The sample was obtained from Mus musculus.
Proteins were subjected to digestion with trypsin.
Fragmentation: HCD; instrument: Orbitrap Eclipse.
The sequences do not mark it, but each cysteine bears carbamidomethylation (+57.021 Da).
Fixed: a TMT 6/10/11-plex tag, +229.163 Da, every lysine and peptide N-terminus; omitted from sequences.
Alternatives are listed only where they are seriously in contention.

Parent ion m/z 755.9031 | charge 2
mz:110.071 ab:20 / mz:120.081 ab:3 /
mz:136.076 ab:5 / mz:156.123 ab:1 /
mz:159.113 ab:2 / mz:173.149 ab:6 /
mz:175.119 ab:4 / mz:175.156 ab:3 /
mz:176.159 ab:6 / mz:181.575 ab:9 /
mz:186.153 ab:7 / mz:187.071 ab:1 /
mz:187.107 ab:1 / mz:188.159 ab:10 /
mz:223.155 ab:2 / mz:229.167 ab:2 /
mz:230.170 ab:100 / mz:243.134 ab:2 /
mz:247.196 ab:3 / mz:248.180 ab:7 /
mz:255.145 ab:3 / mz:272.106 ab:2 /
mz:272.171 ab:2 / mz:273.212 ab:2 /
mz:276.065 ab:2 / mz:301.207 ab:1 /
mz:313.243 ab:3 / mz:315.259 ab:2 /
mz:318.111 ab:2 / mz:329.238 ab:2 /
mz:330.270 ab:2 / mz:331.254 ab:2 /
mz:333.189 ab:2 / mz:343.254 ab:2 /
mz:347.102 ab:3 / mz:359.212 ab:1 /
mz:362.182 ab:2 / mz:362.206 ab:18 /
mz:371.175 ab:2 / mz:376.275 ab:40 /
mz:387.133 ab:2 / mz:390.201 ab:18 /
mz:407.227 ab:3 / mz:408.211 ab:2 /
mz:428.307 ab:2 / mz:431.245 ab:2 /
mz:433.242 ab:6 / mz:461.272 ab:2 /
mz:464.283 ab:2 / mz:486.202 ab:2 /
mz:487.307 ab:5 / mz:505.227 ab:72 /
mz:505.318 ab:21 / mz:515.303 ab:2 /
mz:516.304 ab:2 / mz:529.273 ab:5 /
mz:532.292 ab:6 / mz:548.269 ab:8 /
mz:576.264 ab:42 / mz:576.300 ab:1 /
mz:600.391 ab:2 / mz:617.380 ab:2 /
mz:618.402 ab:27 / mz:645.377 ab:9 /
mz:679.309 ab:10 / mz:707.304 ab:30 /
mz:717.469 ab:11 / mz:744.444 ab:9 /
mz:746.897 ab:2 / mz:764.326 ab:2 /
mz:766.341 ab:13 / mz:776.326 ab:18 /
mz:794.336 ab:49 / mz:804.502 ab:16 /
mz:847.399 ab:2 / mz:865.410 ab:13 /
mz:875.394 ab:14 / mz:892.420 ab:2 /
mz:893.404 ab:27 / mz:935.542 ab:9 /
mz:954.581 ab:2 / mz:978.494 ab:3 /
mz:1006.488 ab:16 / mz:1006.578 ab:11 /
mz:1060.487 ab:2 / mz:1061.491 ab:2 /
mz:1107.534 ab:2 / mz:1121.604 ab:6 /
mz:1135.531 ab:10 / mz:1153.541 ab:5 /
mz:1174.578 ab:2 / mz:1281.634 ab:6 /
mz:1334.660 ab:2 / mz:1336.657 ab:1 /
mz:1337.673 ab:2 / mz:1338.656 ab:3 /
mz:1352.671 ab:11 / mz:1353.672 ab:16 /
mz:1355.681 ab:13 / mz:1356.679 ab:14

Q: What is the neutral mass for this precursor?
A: M = (m/z − 1.00728) × 2 = 1509.792 Da.

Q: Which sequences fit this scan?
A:
  CDAMSVLEK	high, 99%

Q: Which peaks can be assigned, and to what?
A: 376.275 -> y(1) | 505.318 -> y(2) | 618.402 -> y(3) | 717.469 -> y(4) | 804.502 -> y(5) | 935.542 -> y(6) | 1006.578 -> y(7) | 1121.604 -> y(8) | 390.201 -> b(1) | 505.227 -> b(2) | 576.264 -> b(3) | 707.304 -> b(4) | 794.336 -> b(5) | 893.404 -> b(6) | 1006.488 -> b(7) | 1135.531 -> b(8) | 487.307 -> y(2)-H2O | 600.391 -> y(3)-H2O | 776.326 -> b(5)-H2O | 875.394 -> b(6)-H2O | 362.206 -> a(1) | 548.269 -> a(3) | 679.309 -> a(4) | 766.341 -> a(5) | 865.410 -> a(6) | 978.494 -> a(7) | 1107.534 -> a(8) | 746.897 -> precursor-H2O 2+ | 159.113 -> internal-SV-CO | 187.071 -> internal-DA | 187.107 -> internal-SV | 243.134 -> internal-LE | 318.111 -> internal-DAM | 230.170 -> cleaved tag

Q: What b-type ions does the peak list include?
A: b1, b2, b3, b4, b5, b6, b7 and b8.